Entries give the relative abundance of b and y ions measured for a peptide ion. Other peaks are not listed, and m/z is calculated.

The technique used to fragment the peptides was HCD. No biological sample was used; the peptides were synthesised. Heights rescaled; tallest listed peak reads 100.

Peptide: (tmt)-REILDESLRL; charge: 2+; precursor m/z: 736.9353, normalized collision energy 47
132.1019:3 = y1
288.2030:21 = y2
386.2713:34 = b1
401.2871:5 = y3
428.7581:100 = b5^2
479.7820:5 = y8^2
488.3191:24 = y4
493.2794:27 = b6^2
515.3139:19 = b2
536.7955:16 = b7^2
617.3617:50 = y5
628.3979:11 = b3
732.3887:11 = y6
741.4821:10 = b4
845.4727:15 = y7
856.5090:65 = b5
958.5568:7 = y8
985.5516:12 = b6
1072.5836:6 = b7
1087.5994:6 = y9

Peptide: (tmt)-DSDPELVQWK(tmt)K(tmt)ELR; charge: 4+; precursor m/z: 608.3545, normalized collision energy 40
175.1190:22 = y1
288.2030:26 = y2
345.1971:11 = b1
387.7554:1 = y4^2
417.2456:2 = y3
432.2292:7 = b2
439.9518:1 = y6^3
482.6379:2 = y7^3
515.6608:3 = y8^3
547.2561:100 = b3
553.3555:9 = y9^3
566.3843:3 = y5^2
628.7206:39 = y11^3
644.3089:5 = b4
659.4240:7 = y6^2
696.0735:1 = y13^3
715.0716:5 = b12^3
723.4533:11 = y7^2
752.7663:4 = b13^3
772.9875:10 = y8^2
773.3515:23 = b5
774.5035:2 = y4
829.5295:6 = y9^2
886.4355:7 = b6
894.0508:3 = y10^2
942.5772:4 = y11^2
985.5040:2 = b7

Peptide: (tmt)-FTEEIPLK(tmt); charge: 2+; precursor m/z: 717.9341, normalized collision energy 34
350.2520:2 = y4^2
376.2757:42 = y1
377.2386:22 = b1
478.2863:11 = b2
479.2946:2 = y6^2
489.3598:9 = y2
586.4125:100 = y3
607.3289:24 = b3
699.4966:13 = y4
736.3715:85 = b4
828.5392:5 = y5
849.4556:35 = b5
946.5083:4 = b6
957.5818:4 = y6
1058.6295:8 = y7

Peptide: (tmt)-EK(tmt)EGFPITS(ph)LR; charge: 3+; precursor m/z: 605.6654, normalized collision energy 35
175.1190:52 = y1
288.2030:37 = y2
358.7390:7 = b2^2
359.2128:11 = b1
423.2603:29 = b3^2
451.7710:24 = b4^2
525.3052:100 = b5^2
573.8316:39 = b6^2
630.3737:57 = b7^2
680.8975:8 = b8^2
902.5347:3 = b4
1049.6031:9 = b5

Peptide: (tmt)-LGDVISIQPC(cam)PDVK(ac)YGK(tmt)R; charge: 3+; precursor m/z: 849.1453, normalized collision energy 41
175.1190:27 = y1
343.2543:14 = b1
400.2757:9 = b2
511.3214:29 = y6^2
515.3027:100 = b3
614.3711:65 = b4
617.3613:9 = y8^2
727.4551:31 = b5
745.9030:9 = y10^2
752.4617:8 = y4
814.4872:40 = b6
922.5671:6 = y5
927.5712:8 = b7
1021.6356:21 = y6
1055.6299:8 = b8
1233.7153:16 = y8
1490.7987:16 = y10

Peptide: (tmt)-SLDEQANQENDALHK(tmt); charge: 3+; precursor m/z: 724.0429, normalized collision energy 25
257.1710:50 = y2^2
349.2315:25 = y4^2
376.2757:50 = y1
463.7665:25 = y6^2
513.3347:100 = y2
545.3132:25 = b3
626.4187:25 = y3
802.4144:25 = b5
873.4515:50 = b6
897.9265:25 = b14^2
926.5257:25 = y6
987.4944:25 = b7

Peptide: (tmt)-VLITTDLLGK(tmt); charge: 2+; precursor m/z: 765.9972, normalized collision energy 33
329.2386:100 = b1
376.2757:20 = y1
433.2972:64 = y2
442.3227:84 = b2
546.3813:25 = y3
555.4067:60 = b3
656.4544:20 = b4
659.4653:47 = y4
757.5021:21 = b5
774.4922:12 = y5
872.5291:29 = b6
875.5400:14 = y6
976.5876:30 = y7
985.6131:10 = b7
1089.6716:15 = y8
1098.6971:9 = b8
1155.7186:2 = b9
1202.7557:17 = y9

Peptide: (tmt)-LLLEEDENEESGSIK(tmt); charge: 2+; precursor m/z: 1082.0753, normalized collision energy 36
343.2543:98 = b1
376.2757:100 = y1
456.3383:93 = b2
489.3598:24 = y2
569.4224:47 = b3
576.3918:11 = y3
633.4133:36 = y4
698.4650:49 = b4
720.4453:44 = y5
827.5076:31 = b5
849.4879:31 = y6
942.5345:62 = b6
978.5305:13 = y7
1071.5771:11 = b7
1092.5735:24 = y8
1185.6200:22 = b8
1221.6160:38 = y9
1314.6626:24 = b9
1336.6429:7 = y10
1443.7052:9 = b10
1465.6855:31 = y11
1530.7373:7 = b11
1594.7281:13 = y12
1674.7908:11 = b13

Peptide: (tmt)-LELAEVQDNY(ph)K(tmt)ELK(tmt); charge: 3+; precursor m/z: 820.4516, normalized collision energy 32
343.2543:33 = b1
376.2757:53 = y1
472.2969:39 = b2
488.3338:10 = y4^2
489.3598:26 = y2
585.3809:24 = b3
609.8486:10 = y5^2
618.4024:14 = y3
656.4180:22 = b4
666.8701:100 = y6^2
724.3835:19 = y7^2
785.4606:29 = b5
837.9470:26 = y9^2
884.5291:22 = b6
902.4683:6 = y10^2
921.4761:6 = b11^2
937.9869:21 = y11^2
985.9974:19 = b12^2
994.5289:20 = y12^2
1012.5876:9 = b7
1042.5396:16 = b13^2
1059.0502:14 = y13^2
1127.6146:38 = b8
1484.6871:4 = b10

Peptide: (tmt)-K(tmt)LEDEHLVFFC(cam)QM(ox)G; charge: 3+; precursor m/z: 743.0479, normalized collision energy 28
223.0747:32 = y2
294.2177:2 = b1^2
350.7597:3 = b2^2
351.1333:14 = y3
415.2810:10 = b3^2
472.7945:18 = b4^2
511.1639:15 = y4
537.3158:7 = b5^2
587.4281:3 = b1
605.8452:53 = b6^2
658.2324:4 = y5
662.3873:71 = b7^2
711.9215:100 = b8^2
785.4557:52 = b9^2
805.3008:5 = y6
829.5547:2 = b3
858.9899:20 = b10^2
939.0052:7 = b11^2
944.5817:4 = b4
1003.0345:9 = b12^2
1073.6243:2 = b5

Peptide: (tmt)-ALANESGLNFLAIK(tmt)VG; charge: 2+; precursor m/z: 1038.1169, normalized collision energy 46
301.2073:100 = b1
414.2914:58 = b2
485.3285:32 = b3
532.3656:13 = y3
599.3714:23 = b4
645.4497:5 = y4
716.4868:4 = y5
728.4140:15 = b5
815.4460:9 = b6
872.4675:16 = b7
985.5516:4 = b8
1099.5945:8 = b9
1246.6630:1 = b10

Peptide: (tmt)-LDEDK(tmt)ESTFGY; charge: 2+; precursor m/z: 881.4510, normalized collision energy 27
182.0812:2 = y1
239.1026:2 = y2
343.2543:19 = b1
386.1711:4 = y3
458.2812:50 = b2
530.3080:16 = b5^2
587.3238:15 = b3
594.8293:46 = b6^2
638.3453:34 = b7^2
688.8691:69 = b8^2
702.3508:93 = b4
762.4033:100 = b9^2
790.9141:84 = b10^2
1059.6086:2 = b5
1060.5513:77 = y7
1175.5781:15 = y8
1188.6512:6 = b6
1275.6832:5 = b7
1304.6207:37 = y9
1376.7310:3 = b8
1419.6477:27 = y10

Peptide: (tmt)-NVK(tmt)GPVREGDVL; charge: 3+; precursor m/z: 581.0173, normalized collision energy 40
132.1019:40 = y1
231.1703:40 = y2
344.2131:70 = b1
400.7733:70 = b3^2
429.2841:90 = b4^2
443.2816:30 = b2
527.3447:100 = b6^2
649.8851:30 = y10^2
699.4193:45 = y11^2
755.9407:65 = b10^2
941.5051:50 = y9